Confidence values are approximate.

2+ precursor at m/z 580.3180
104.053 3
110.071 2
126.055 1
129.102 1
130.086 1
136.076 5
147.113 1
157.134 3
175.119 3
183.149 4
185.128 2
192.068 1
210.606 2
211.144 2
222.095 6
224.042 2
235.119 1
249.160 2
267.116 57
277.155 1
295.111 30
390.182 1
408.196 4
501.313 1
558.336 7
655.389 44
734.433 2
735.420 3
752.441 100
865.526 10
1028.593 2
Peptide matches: {"MYLPPGGLGVR": "high"}
Mods: none; Molecular formula: C53H86N14O13S; Intensity explained: 92%; Bonds covered: 7 of 10; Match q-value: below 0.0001; Source protein: Biotin carboxylase 1 (accC1, P49787); Location: 358-368; Protein's organism: Bacillus subtilis; Observed mass: 1158.621 Da; Order not fixed by the main ion series: G7-V10
Assigned peaks: 175.119 = y1, 501.313 = y5, 558.336 = y6, 655.389 = y7, 752.441 = y8, 865.526 = y9, 1028.593 = y10, 295.111 = b2, 408.196 = b3, 735.420 = y8-NH3, 390.182 = b3-H2O, 267.116 = a2, 183.149 = int. LP-CO, 211.144 = int. LP, 249.160 = int. YL-CO, 277.155 = int. YL, 104.053 = imm M, 136.076 = imm Y

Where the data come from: This one is from Bacillus subtilis subsp. subtilis str. 168. Conditions of this sample: strain: 168. Proteins were proteolysed with trypsin. The instrument was Q Exactive.